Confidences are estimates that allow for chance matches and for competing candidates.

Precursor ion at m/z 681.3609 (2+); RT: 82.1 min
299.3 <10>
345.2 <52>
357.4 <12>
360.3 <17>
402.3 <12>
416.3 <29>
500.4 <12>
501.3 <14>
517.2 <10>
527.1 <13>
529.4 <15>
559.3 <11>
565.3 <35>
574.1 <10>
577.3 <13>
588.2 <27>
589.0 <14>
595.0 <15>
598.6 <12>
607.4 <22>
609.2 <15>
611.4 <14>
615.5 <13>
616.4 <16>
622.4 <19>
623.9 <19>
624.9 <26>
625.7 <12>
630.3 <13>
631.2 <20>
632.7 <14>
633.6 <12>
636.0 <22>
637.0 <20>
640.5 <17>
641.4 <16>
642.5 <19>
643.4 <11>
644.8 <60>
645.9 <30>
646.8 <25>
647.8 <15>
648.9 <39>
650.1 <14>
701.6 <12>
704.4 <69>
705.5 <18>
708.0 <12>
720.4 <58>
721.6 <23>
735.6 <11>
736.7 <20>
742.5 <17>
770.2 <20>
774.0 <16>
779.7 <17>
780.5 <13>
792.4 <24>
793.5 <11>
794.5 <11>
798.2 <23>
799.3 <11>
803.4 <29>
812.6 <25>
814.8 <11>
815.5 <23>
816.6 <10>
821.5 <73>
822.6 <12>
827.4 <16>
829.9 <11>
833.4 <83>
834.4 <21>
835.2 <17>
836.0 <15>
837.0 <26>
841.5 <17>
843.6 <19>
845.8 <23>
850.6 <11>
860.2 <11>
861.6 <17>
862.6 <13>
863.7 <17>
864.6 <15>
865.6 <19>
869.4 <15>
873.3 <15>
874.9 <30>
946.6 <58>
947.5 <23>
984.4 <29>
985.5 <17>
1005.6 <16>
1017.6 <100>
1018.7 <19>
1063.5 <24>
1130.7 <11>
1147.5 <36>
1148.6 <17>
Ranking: {"C[+71.0371]GIAIEPSYPIK": "70%"}
Neutral mass: 1360.707 Da
Annotation:
| m/z | ion |
|---|---|
| 345.2 | b3 |
| 357.4 | y3 |
| 416.3 | b4 |
| 501.3 | a5 |
| 529.4 | b5 |
| 607.4 | y5 |
| 704.4 | y6 |
| 705.5 | y6+i |
| 833.4 | y7 |
| 834.4 | y7+i |
| 946.6 | y8 |
| 947.5 | y8+i |
| 1005.6 | b9 |
| 1017.6 | y9 |
| 1018.7 | y9+i |
| 1130.7 | y10 |

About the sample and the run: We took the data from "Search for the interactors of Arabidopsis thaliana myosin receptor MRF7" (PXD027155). Species: Arabidopsis thaliana. Sample conditions: strain: Col-0; material: whole seedlings; genotype: overexpression of GFP-MRF7; treatment: GFP-Trap pull-down; time: 2 weeks; medium: half-strength MS agar; extract: GFP-Trap co-immunoprecipitate, in-gel trypsin digest. The protein sample was treated with trypsin for digestion. MS instrument: LTQ Orbitrap Velos | fragmentation: CID. Fragment masses are of low resolution, good to about 0.5 m/z.